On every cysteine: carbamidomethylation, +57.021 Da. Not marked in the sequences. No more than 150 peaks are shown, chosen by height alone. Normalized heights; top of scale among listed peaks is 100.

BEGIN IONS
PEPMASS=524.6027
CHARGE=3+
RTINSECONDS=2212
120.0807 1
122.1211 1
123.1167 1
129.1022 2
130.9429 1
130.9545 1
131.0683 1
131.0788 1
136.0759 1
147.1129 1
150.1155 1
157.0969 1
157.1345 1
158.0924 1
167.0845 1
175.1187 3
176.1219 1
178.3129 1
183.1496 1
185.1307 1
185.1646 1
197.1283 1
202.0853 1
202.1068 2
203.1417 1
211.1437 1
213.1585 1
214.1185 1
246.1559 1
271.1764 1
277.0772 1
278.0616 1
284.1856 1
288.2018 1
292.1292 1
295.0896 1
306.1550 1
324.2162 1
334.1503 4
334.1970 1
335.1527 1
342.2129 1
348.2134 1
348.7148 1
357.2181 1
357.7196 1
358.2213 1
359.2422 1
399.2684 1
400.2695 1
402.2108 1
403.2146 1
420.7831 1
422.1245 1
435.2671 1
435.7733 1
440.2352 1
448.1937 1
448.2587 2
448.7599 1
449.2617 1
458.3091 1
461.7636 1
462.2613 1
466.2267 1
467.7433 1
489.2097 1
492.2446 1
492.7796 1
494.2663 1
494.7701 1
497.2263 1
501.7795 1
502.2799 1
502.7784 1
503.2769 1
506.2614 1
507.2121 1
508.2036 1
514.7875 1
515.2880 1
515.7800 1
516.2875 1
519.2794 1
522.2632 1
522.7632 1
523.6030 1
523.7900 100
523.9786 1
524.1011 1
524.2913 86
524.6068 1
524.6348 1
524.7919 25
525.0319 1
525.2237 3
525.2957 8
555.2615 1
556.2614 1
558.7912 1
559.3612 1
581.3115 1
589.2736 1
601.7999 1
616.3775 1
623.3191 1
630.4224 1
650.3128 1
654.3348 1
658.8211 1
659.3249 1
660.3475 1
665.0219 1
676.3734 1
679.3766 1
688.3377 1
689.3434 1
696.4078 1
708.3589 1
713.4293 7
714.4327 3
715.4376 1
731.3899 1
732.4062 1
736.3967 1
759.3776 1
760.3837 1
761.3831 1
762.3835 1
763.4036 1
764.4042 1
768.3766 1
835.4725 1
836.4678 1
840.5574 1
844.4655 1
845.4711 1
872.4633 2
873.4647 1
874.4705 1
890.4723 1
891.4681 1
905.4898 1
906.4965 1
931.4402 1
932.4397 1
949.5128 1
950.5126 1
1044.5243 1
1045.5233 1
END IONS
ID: GVVNSALYNVDAGHR (0.99)
Mods: none
Formula: C67H106N22O22
Monoisotopic mass: 1570.7852 Da
Precursor error: +0.7 ppm
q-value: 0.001
Source protein: Prohibitin 1 (PHB1, P35232)
Species: Homo sapiens
Specificity: one end was not made by the enzyme
Order taken from the database: G1-V2, S5-A6, A12-H14
Peak assignments:
a2 129.10
imm Y 136.08
b2 157.10
y1-NH3 158.09
y1 175.12
y1 iso1 176.12
y4 440.24
y8++ 466.23
y9++ 522.76
prec+++ 524.61
y5 555.26
y5 iso1 556.26
y11++ 601.80
y12-NH3++ 650.31
y6 654.33
y12++ 658.82
y12++ iso1 659.32
y13++ 708.36
y7 768.38
y8 931.44
y8 iso1 932.44
y9 1044.52
y9 iso1 1045.52

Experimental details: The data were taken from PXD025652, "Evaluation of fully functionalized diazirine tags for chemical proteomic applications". Species of origin: Homo sapiens. The protease here was trypsin. Precursors were fragmented using HCD; instrument: Orbitrap Fusion Lumos.